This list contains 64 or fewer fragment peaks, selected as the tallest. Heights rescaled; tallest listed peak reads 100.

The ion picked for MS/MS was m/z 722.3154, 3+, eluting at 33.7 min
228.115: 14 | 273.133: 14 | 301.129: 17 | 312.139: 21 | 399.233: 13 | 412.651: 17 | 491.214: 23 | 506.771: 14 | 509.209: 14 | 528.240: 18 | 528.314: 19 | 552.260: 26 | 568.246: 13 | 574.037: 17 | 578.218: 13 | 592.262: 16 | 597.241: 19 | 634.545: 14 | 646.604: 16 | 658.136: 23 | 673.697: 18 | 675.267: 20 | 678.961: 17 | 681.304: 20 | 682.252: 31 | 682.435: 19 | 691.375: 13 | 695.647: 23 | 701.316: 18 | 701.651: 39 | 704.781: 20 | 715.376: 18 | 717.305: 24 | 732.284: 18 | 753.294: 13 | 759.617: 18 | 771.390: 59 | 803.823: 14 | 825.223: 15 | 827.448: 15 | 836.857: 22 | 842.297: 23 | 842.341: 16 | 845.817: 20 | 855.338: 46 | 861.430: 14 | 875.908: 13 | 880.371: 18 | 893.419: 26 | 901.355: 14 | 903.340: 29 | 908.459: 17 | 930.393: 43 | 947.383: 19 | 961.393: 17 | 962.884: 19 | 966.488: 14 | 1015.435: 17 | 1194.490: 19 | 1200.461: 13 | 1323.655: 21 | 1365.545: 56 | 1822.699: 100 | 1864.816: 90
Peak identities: 1822.70 is b16, 1864.82 is y17, 771.39 is y8, 903.34 is b16-NH3++, 842.30 is b6, 1323.66 is y13, 528.31 is y5, 412.65 is b6-H2O++, 908.46 is y9, 961.39 is b17++, 301.13 is b2, 273.13 is a2, 1200.46 is b9
Rank 1: HYFM[Oxidation]SC[Carbamidomethyl]PNFGHGGEANVPK
Match probability: 90%
Other candidates: none found
Modifications: oxidation on M4 and carbamidomethylation on C6; Theoretical neutral mass: 2163.9255 Da; Error: -0.5 ppm; Intensity explained: 30%; Protein match: Hemopexin (hpxb, A0A8C7SZC7); Stretches of unproven order: H1-Y2, F3-C6, P7-F9, G12-E14, A15-N16, P18-K19

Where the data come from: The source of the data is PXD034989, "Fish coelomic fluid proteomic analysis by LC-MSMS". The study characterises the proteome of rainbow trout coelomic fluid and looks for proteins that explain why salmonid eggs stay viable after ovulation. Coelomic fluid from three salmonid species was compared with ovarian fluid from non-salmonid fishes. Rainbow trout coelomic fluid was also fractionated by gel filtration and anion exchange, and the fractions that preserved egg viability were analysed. The proteins underwent trypsin digestion. Instrument | timsTOF Pro.